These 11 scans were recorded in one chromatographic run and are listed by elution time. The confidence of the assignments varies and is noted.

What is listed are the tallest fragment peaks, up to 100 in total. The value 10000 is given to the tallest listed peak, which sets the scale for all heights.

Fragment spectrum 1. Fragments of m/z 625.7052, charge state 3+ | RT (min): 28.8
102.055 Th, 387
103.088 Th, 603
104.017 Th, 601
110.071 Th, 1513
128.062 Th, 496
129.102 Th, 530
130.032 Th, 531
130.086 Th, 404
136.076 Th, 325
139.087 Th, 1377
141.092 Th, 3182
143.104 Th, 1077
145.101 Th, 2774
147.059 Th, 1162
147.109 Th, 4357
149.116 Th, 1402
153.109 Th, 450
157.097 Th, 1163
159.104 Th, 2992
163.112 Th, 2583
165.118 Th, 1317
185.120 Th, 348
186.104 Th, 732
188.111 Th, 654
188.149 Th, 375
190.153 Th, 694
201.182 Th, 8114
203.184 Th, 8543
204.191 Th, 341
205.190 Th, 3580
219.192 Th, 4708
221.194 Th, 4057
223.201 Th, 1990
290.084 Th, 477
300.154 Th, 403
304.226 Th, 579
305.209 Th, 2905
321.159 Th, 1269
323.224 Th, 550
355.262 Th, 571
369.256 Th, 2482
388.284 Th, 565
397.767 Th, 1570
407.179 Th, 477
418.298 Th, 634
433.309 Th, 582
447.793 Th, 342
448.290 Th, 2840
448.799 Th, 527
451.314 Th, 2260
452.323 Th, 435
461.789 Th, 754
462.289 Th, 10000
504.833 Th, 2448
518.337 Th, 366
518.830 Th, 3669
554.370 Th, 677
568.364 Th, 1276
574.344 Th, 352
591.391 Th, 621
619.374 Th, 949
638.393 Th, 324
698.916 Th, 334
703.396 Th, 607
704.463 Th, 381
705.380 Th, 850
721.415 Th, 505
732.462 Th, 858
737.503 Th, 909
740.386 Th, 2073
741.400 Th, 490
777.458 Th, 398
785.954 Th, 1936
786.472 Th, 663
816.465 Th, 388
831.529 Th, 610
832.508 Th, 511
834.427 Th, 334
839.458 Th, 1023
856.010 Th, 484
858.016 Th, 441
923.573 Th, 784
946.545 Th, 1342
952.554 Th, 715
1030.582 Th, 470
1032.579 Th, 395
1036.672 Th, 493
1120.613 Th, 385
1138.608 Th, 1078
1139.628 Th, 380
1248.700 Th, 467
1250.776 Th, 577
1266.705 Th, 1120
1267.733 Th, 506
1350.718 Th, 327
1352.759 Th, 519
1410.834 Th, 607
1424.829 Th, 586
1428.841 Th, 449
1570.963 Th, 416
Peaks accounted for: 462.289: b3 2+, 518.830: b4 2+, 305.209: tag ion, 369.256: b1 2+, 451.314: y1, 740.386: y3, 397.767: b2 2+, 568.364: b5 2+, 1138.608: y7, 839.458: y4, 737.503: b1, 923.573: b3, 952.554: y5, 1250.776: b6, 1036.672: b4, 300.154: int GEL, 102.055: Imm-E, 1120.613: y7-H2O
Call: [iTRAQ8plex]-K[iTRAQ8plex]GELVDC[Propionamide]K[iTRAQ8plex], probability 0.90

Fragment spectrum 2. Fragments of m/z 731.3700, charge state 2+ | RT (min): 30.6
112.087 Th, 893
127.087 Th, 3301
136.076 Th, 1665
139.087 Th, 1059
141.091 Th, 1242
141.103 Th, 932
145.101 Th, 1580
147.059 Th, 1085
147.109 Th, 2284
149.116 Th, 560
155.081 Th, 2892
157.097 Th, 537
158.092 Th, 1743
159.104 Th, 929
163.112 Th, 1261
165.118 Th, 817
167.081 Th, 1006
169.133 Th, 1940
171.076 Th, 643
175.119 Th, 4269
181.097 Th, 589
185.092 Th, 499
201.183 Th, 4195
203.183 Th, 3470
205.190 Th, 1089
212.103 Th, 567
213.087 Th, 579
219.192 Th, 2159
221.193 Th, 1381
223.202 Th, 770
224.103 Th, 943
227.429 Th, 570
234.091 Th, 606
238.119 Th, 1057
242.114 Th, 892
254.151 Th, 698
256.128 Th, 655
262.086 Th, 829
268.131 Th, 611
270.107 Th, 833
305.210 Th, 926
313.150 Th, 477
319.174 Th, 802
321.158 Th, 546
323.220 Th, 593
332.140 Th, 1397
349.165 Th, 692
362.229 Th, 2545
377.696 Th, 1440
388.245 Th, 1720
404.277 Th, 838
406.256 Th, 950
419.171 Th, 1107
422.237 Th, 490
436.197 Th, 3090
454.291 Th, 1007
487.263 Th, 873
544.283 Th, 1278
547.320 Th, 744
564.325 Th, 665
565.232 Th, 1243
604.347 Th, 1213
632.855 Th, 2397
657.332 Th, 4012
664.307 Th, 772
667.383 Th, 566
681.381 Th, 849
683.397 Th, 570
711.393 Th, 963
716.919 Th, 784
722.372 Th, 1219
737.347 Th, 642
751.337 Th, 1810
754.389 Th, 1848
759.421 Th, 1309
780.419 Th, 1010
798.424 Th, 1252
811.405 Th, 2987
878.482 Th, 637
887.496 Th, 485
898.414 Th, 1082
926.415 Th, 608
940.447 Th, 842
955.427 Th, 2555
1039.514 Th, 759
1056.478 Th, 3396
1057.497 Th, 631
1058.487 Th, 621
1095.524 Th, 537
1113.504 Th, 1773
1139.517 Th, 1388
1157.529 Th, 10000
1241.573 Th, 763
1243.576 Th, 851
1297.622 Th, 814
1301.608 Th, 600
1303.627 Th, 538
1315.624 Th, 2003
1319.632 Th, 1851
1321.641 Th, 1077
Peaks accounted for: 175.119: y1, 1056.478: y9, 436.197: y3, 955.427: y8, 751.337: y6, 158.092: y1-NH3, 332.140: y2-NH3, 798.424: b5, 565.232: y4, 722.372: precursor-H2O 2+, 419.171: y3-NH3, 898.414: y7, 780.419: b5-H2O, 711.393: b4, 406.256: b1, 305.210: tag ion, 112.087: Imm-R-NH3, 664.307: y5, 349.165: y2, 564.325: b3, 683.397: a4
Call: [iTRAQ8plex]-TTGFSVESC[Propionamide]R, probability 0.90

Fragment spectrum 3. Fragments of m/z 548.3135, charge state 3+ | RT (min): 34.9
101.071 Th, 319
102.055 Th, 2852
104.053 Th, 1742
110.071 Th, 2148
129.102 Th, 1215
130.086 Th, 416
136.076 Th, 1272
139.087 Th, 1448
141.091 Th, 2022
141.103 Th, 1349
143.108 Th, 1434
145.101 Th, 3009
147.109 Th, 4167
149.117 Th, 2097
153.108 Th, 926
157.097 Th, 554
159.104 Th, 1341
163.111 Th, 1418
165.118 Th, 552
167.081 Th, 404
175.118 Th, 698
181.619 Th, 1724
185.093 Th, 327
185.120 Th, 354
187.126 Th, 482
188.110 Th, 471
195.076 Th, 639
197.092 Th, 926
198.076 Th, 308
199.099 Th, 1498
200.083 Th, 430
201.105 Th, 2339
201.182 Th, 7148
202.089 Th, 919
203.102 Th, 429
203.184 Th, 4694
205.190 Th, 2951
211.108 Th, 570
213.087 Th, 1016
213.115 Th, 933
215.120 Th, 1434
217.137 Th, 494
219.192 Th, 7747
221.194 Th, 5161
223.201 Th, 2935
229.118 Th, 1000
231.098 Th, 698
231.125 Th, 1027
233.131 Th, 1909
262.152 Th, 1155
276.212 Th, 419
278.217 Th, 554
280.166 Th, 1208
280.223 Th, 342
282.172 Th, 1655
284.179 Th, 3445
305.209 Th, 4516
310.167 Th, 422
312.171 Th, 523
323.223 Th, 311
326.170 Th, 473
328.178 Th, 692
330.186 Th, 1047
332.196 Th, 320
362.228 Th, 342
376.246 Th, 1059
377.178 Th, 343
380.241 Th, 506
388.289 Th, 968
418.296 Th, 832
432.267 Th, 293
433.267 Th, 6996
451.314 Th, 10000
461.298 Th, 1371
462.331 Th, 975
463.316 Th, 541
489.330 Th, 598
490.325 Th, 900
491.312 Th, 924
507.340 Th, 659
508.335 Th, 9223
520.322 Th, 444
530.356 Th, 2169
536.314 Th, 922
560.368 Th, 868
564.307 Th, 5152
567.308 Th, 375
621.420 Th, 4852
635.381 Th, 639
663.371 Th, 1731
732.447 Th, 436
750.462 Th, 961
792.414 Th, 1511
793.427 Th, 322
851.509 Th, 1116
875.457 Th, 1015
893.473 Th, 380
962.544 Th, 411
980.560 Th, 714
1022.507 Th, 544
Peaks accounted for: no ion series assigned
Call: no peptide assigned

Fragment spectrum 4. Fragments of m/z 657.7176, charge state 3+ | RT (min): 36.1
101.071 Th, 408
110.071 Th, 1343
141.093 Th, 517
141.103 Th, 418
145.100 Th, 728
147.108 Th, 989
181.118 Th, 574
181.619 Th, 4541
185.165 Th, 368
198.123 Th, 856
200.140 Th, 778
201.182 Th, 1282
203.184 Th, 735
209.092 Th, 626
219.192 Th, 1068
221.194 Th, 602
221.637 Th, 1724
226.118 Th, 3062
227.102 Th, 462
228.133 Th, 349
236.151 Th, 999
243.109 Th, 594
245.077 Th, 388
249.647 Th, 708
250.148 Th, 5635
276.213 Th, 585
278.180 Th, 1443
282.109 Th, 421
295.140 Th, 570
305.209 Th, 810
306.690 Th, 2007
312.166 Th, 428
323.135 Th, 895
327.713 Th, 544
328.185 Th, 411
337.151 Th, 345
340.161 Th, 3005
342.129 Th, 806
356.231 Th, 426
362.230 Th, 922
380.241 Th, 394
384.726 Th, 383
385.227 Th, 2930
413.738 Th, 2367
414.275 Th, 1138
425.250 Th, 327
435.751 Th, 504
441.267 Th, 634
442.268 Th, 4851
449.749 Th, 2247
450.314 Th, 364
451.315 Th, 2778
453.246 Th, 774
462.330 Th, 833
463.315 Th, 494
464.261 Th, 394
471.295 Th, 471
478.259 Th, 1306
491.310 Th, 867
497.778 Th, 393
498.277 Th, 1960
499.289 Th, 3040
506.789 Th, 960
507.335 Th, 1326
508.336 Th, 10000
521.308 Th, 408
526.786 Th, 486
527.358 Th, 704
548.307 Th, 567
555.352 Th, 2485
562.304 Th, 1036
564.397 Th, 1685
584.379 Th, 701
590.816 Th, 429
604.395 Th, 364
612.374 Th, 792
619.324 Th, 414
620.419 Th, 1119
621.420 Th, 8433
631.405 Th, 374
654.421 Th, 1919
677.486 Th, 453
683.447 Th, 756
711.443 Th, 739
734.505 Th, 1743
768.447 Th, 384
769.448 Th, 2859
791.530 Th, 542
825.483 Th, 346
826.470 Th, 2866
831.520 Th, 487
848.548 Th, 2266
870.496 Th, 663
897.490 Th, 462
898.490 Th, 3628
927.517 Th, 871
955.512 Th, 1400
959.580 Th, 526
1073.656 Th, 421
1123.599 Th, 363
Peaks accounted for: no ion series assigned
Call: not identified

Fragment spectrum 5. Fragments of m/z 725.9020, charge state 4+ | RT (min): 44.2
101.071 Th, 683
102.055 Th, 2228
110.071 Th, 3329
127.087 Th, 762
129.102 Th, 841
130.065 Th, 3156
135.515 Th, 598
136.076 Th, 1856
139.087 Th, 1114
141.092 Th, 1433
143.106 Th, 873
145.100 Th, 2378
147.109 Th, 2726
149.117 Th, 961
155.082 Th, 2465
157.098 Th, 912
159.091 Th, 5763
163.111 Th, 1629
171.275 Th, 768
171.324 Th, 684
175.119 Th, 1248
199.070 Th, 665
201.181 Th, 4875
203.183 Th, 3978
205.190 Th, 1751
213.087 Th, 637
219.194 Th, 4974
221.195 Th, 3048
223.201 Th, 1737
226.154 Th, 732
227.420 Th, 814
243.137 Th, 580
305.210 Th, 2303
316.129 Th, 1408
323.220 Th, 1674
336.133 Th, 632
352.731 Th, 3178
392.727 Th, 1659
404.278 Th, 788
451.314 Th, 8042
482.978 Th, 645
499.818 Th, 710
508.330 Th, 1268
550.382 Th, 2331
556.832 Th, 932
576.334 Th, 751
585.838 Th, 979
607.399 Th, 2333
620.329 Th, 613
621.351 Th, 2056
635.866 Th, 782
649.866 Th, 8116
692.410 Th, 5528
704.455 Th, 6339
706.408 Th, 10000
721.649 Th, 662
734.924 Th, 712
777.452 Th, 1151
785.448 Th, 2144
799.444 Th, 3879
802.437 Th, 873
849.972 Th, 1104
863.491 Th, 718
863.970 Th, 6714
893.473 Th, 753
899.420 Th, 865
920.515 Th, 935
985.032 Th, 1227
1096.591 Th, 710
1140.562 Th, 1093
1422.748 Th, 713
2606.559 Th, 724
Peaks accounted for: no ion series assigned
Call: unknown

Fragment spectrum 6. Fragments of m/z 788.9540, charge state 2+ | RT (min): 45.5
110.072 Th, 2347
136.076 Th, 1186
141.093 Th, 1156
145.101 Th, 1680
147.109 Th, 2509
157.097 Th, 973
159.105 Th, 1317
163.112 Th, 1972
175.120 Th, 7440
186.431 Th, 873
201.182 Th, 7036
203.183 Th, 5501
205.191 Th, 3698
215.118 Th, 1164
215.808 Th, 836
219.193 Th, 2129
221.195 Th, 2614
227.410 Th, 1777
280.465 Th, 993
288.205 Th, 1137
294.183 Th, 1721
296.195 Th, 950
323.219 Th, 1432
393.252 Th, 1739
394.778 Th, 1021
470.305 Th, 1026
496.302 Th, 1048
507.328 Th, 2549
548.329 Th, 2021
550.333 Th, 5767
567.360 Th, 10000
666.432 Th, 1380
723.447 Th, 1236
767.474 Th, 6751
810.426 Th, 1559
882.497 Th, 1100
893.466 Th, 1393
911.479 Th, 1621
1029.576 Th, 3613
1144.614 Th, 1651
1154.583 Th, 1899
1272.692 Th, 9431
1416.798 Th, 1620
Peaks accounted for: 567.360: y5, 175.120: y1, 767.474: y7, 550.333: y5-NH3, 1029.576: y9, 548.329: b2, 393.252: int VPPV, 294.183: int VPP, 1144.614: y10, 911.479: b5, 810.426: b4, 893.466: b5-H2O, 666.432: y6, 882.497: y8, 470.305: y4, 296.195: int PVV
Call: [iTRAQ8plex]-KDFDTVPPVVR, probability 0.55 or K[iTRAQ8plex]DFDTVPPVVR, probability 0.45

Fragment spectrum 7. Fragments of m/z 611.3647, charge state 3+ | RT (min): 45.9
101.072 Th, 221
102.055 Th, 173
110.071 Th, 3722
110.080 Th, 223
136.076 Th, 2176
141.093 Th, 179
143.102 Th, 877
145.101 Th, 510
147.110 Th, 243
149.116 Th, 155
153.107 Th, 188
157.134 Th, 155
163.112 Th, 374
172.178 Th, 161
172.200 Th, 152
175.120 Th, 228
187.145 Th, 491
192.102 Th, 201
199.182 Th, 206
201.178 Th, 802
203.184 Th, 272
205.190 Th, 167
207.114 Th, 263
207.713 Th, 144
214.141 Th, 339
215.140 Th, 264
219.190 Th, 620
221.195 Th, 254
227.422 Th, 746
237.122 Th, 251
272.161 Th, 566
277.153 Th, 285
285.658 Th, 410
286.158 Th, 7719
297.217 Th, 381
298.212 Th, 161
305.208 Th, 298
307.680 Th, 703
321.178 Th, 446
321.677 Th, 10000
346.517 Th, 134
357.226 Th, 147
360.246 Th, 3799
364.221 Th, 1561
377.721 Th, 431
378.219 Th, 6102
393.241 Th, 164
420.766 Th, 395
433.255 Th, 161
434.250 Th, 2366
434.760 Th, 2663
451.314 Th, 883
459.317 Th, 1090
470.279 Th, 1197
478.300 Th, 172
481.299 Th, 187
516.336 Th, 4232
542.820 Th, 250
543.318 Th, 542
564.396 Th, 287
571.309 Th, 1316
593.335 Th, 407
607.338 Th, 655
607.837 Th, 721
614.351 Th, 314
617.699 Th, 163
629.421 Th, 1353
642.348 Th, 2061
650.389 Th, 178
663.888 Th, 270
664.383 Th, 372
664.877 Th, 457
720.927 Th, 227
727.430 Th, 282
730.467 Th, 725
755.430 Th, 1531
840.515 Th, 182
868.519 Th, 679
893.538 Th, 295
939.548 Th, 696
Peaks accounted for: 321.677: b3 2+, 286.158: b2 2+, 378.219: b4 2+, 110.071: Imm-H, 434.250: b1, 642.348: b3, 755.430: b4, 571.309: b2, 451.314: y1, 543.318: a2, 614.351: a3, 305.208: tag ion, 564.396: y2, 277.153: b2-H2O 2+, 727.430: a4, 101.072: Imm-Q, 102.055: Imm-E
Call: [iTRAQ8plex]-EHALAQAELLK[iTRAQ8plex] at M+1, probability 0.80

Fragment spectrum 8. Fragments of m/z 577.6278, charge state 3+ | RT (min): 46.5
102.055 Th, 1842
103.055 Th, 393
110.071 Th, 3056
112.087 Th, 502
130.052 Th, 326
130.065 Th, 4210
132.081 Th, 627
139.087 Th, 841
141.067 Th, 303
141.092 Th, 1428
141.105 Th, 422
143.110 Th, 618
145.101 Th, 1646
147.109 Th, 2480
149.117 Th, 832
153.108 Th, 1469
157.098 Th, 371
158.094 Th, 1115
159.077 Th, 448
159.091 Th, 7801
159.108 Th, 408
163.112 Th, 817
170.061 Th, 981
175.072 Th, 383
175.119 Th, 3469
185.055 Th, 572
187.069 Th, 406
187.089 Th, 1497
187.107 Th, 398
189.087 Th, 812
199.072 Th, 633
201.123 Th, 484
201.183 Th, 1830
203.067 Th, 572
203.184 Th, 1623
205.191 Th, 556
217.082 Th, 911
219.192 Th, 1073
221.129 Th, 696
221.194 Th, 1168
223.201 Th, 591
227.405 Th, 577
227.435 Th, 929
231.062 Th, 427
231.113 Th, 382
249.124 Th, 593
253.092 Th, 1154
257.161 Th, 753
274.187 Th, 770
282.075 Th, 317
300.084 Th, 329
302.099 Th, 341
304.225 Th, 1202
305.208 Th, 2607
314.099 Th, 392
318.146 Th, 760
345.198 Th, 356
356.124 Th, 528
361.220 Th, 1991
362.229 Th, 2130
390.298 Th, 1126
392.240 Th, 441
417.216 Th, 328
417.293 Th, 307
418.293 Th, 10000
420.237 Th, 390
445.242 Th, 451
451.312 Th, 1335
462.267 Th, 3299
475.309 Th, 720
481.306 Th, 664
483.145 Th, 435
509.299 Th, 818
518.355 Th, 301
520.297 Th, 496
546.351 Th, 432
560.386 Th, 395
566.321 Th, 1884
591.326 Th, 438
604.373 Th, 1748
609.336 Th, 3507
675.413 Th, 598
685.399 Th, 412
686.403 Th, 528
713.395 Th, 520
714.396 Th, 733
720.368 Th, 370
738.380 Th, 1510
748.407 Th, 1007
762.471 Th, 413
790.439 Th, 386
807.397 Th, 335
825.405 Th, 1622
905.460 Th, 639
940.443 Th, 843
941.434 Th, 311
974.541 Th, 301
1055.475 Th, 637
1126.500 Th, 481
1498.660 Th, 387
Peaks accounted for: 418.293: b1, 159.091: Imm-W, 609.336: y5, 175.119: y1, 462.267: y4, 361.220: y3, 102.055: Imm-E, 604.373: b2, 825.405: y7, 738.380: y6, 390.298: a1, 158.094: y1-NH3, 217.082: int SE, 940.443: y8, 189.087: int TS, 274.187: y2, 257.161: y2-NH3, 221.129: int FT-CO, 905.460: b5, 1055.475: y9, 199.072: int SE-H2O, 675.413: b3, 249.124: int FT, 185.055: int DS-H2O, 203.067: int DS, 112.087: Imm-R-NH3, 1126.500: y10, 445.242: y4-NH3, 159.077: int AD-CO, 591.326: y5-H2O, 231.062: int DD, 187.069: int AD, 187.107: int SV, 790.439: b4, 175.072: int DS-CO, 231.113: int FT-H2O, 720.368: y6-H2O, 302.099: int ADD, 807.397: y7-H2O
Call: [iTRAQ8plex]-LWADDSEFTSVR at M+1, probability 0.99

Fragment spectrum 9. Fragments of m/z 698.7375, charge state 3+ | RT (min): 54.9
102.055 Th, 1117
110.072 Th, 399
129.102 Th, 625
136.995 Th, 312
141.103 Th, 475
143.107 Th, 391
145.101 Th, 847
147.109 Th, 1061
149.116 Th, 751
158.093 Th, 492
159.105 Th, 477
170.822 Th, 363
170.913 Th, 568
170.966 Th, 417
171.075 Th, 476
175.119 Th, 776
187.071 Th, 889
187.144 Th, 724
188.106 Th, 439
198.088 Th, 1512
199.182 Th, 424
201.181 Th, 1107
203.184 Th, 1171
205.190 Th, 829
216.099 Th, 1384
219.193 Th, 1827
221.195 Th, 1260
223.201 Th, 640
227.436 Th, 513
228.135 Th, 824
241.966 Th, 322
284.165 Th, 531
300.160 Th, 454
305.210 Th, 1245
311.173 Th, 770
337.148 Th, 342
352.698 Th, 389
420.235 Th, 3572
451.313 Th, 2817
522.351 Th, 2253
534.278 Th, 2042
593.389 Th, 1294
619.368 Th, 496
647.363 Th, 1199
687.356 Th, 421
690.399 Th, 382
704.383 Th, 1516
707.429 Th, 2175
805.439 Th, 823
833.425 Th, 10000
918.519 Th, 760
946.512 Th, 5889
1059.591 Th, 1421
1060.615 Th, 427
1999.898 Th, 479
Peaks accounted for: 833.425: b5, 946.512: b6, 420.235: b1, 451.313: y1, 522.351: y2, 707.429: y4, 534.278: b2, 704.383: b4, 1059.591: b7, 593.389: y3, 305.210: tag ion, 647.363: b3, 102.055: Imm-E, 187.071: int GE, 918.519: a6, 619.368: a3, 687.356: b4-NH3, 690.399: y4-NH3
Call: [iTRAQ8plex]-N[Deamidated]NLGELINTLNAAK[iTRAQ8plex], probability 0.90 or [iTRAQ8plex]-NN[Deamidated]LGELINTLNAAK[iTRAQ8plex], probability 0.10

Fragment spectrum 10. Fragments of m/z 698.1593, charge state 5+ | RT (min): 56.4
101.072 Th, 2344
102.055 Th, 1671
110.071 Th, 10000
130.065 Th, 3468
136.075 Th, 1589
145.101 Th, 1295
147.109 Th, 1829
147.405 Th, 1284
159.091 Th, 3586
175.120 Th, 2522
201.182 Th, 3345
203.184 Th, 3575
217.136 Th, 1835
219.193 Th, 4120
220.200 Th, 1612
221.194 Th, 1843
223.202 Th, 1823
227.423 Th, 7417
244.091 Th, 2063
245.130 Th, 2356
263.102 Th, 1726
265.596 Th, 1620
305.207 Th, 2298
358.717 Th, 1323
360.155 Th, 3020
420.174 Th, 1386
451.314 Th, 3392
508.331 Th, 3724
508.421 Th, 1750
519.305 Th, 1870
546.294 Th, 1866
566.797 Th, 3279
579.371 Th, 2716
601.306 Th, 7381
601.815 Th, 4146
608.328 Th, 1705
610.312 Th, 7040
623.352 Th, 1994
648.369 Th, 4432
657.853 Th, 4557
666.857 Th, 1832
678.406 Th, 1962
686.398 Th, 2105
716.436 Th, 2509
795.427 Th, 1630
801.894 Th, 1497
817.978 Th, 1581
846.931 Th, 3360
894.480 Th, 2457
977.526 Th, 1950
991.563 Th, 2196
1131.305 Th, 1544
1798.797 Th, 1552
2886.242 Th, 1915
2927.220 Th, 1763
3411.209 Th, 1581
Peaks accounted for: 110.071: Imm-H, 601.306: b8-H2O 2+, 610.312: b8 2+, 657.853: b9-H2O 2+, 508.331: y2, 451.314: y1, 566.797: b7 2+, 360.155: int PFD, 579.371: y3, 716.436: y4, 894.480: b5, 101.072: Imm-Q, 977.526: b6-H2O, 519.305: b2, 546.294: y7 2+, 666.857: b9 2+, 102.055: Imm-E, 795.427: b4, 358.717: y4 2+
Call: [iTRAQ8plex]-VDEFVTHSLPFDQINEAFDLM[Oxidation]HAGK[iTRAQ8plex] at M+2, probability 0.80 or [iTRAQ8plex]-VDEFVTHSLP[Oxidation]FDQINEAFDLMHAGK[iTRAQ8plex] at M+2, probability 0.05

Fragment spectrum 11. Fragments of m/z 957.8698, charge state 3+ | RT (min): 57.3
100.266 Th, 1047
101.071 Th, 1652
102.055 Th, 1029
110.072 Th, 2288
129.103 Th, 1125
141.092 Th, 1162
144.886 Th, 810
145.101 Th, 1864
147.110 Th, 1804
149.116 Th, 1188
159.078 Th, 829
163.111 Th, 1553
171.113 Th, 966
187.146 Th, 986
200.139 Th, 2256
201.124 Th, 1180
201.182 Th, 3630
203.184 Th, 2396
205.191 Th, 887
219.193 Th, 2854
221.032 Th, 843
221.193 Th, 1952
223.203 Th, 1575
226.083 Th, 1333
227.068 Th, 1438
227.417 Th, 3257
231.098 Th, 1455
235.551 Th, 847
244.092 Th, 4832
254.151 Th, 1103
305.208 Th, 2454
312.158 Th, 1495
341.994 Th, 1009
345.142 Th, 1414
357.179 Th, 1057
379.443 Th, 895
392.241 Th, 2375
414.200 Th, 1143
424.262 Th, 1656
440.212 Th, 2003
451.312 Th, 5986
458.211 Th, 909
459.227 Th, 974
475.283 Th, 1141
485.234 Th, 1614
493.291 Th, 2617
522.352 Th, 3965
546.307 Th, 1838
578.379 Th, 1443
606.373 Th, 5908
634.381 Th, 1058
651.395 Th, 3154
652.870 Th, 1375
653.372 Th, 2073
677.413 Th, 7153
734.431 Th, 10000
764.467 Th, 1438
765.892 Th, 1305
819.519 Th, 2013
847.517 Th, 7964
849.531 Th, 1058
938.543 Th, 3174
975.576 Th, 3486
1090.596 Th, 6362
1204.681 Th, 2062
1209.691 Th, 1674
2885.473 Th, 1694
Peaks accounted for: 734.431: b5, 847.517: b6, 677.413: b4, 1090.596: b8, 451.312: y1, 606.373: b3, 244.092: int QD, 522.352: y2, 975.576: b7, 938.543: y6, 651.395: y3, 493.291: b2, 392.241: b1, 653.372: y10-NH3 2+, 819.519: a6, 1209.691: y9, 101.071: Imm-Q, 231.098: int TE, 578.379: a3, 764.467: y4, 201.124: int IS, 475.283: b2-H2O, 102.055: Imm-E, 171.113: int GI
Call: [iTRAQ8plex]-STIAGIQDLTENLGTISSLEAK[iTRAQ8plex] at M+2, probability 0.95

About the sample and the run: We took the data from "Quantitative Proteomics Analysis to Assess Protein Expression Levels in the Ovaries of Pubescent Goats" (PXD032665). This sample is of Capra hircus origin. Conditions of this sample: strain: Anhui white goat; material: ovary; itraq mix: prepubertal and pubertal ovaries. Protease used: trypsin. Instrument | Q Exactive HF.